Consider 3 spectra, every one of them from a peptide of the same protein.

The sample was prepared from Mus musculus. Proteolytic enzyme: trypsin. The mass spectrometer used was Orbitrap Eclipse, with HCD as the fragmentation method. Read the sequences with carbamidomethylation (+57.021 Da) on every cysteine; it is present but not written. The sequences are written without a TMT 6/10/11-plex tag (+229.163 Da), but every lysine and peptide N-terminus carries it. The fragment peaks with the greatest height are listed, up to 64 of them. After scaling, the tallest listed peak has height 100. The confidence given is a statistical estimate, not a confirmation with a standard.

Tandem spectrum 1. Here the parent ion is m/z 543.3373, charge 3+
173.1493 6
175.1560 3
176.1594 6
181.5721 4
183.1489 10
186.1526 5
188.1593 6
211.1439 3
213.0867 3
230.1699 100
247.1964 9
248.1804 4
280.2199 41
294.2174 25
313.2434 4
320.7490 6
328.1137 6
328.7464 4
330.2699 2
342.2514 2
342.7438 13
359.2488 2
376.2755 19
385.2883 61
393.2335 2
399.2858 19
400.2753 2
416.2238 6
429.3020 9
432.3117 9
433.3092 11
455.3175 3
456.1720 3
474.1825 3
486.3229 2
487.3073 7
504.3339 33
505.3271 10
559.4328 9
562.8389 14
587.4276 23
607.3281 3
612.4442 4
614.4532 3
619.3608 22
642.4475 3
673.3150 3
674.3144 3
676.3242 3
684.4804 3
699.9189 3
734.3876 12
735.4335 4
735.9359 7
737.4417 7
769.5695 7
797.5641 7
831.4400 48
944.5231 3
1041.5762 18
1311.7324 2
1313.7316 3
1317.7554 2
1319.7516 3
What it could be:
- KPIPDDQK (very strong, 99%)
Explained peaks:
183.1489,int PI-CO
211.1439,int PI
213.0867,int PD
230.1699,whole tag
294.2174,b1 2+
328.1137,int PDD
342.7438,b2 2+
359.2488,y1-NH3
376.2755,y1
399.2858,b3 2+
416.2238,y5 2+
456.1720,int PDDQ
486.3229,y2-H2O
487.3073,y2-NH3
504.3339,y2
505.3271,b5 2+
559.4328,a1
562.8389,b6 2+
587.4276,b1
619.3608,y3
684.4804,b2
734.3876,y4
769.5695,a3
797.5641,b3
831.4400,y5
944.5231,y6
1041.5762,y7

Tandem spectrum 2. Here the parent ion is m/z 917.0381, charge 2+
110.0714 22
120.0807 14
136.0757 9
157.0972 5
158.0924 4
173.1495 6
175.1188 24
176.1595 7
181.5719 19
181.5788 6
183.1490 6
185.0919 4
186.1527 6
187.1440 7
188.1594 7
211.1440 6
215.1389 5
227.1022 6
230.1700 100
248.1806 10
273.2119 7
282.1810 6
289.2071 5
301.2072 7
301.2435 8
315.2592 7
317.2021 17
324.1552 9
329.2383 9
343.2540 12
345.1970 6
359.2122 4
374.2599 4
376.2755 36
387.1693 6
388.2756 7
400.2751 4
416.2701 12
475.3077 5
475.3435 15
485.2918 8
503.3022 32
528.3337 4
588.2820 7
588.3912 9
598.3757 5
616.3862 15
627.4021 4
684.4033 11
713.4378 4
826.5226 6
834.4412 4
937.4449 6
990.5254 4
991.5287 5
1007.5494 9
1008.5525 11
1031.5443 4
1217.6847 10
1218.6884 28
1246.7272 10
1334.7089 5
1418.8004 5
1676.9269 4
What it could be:
- SVSIPIPPEPLALDR (very strong, 99%)
Explained peaks:
158.0924,y1-NH3
175.1188,y1
230.1700,whole tag
282.1810,int PLA
289.2071,a1
317.2021,b1
324.1552,int PPE
388.2756,a2
416.2701,b2
475.3077,a3
485.2918,b3-H2O
503.3022,b3
588.3912,a4
598.3757,b4-H2O
616.3862,b4
684.4033,y6
713.4378,b5
826.5226,b6
990.5254,y9-NH3
991.5287,y9-NH3 isotope
1007.5494,y9
1008.5525,y9 isotope
1217.6847,y11
1246.7272,b10

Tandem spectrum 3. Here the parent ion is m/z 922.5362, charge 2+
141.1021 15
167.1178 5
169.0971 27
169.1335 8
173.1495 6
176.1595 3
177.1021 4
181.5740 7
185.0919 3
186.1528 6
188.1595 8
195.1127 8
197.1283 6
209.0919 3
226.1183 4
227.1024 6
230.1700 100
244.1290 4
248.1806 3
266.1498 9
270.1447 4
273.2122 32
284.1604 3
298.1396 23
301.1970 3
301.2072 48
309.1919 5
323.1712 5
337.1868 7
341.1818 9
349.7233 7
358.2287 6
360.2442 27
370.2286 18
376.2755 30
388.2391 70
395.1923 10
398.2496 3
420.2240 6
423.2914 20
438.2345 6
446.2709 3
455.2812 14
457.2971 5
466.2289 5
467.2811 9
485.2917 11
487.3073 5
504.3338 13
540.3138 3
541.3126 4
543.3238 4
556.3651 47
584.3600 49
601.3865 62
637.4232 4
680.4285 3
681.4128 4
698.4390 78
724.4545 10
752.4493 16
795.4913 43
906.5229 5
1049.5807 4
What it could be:
- ASPVPAPAEPPPQK (very strong, 99%)
Explained peaks:
141.1021,int PA-CO
167.1178,int PP-CO
169.0971,int PA
169.1335,int PV-CO
185.0919,int SP
195.1127,int PP
197.1283,int PV
209.0919,int EP-H2O
226.1183,int PQ
227.1024,int EP
230.1700,whole tag
266.1498,int PAP
273.2122,a1
284.1604,int SPV
298.1396,int PAE
301.2072,b1
323.1712,int PPQ
337.1868,int PAPA
360.2442,a2
370.2286,b2-H2O
376.2755,y1
388.2391,b2
395.1923,int PAEP
420.2240,int PPPQ
457.2971,a3
466.2289,int PAPAE
467.2811,b3-H2O
485.2917,b3
487.3073,y2-NH3
504.3338,y2
556.3651,a4
584.3600,b4
601.3865,y3
680.4285,y4-H2O
681.4128,b5
698.4390,y4
724.4545,a6
752.4493,b6
795.4913,y5
906.5229,y6-H2O
1049.5807,b9

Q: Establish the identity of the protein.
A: Protein piccolo (Pclo, Q9QYX7).